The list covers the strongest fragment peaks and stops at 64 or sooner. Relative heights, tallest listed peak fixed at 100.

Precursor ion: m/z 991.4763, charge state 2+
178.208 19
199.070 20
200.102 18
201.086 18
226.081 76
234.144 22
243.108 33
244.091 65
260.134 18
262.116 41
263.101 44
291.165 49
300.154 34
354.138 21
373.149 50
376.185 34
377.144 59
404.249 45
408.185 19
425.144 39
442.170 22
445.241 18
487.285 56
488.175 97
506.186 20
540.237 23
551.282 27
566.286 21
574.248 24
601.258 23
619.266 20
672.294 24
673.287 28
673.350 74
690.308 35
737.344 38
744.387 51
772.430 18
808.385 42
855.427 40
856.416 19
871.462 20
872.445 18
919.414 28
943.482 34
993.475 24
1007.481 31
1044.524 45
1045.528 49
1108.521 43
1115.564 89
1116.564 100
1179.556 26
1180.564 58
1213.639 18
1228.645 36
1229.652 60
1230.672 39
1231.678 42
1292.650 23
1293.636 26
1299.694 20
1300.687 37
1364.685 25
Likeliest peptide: ENFDLALATAQAGEM(+15.99)LGSK
ID confidence: 0.99
Also possible: none in contention
PTMs: oxidation on M15
Monoisotopic mass: 1980.9463 Da
Bonds covered: 13 of 18
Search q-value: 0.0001
Order not shown by the fragments: E1-N2, F3-D4, A10-Q11, G13-E14, S18-K19
Identified fragments:
b2-H2O+	226.081
y2+	234.144
b2+	244.091
y3+	291.165
int(DLA)	300.154
b3-H2O+	373.149
int(FDL)	376.185
int(NFD)	377.144
y4+	404.249
y5-CH4SO+	487.285
b4-H2O+	488.175
b4+	506.186
y5+	551.282
b5-H2O+	601.258
b5+	619.266
b6-H2O+	672.294
b6-NH3+	673.287
y14-H2O++	673.350
b6+	690.308
y7+	737.344
y8-CH4SO+	744.387
y8+	808.385
b8-H2O+	856.416
y9-CH4SO+	872.445
y9-NH3+	919.414
y10-CH4SO+	943.482
y10+	1007.481
y11-CH4SO+	1044.524
y11-CH4SO+ iso1	1045.528
y11+	1108.521
y12-CH4SO+	1115.564
y12-CH4SO+ iso1	1116.564
y12+	1179.556
y13-CH4SO+	1228.645
y13+	1292.650

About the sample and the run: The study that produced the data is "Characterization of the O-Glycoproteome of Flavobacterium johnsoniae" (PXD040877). The specimen is from Flavobacterium johnsoniae UW101. Recorded for this sample: strain: UW101; material: soluble fraction; extract: SDS-PAGE gel bands, trypsin digest. The proteins underwent trypsin digestion. For these measurements the instrument was Orbitrap Fusion Lumos.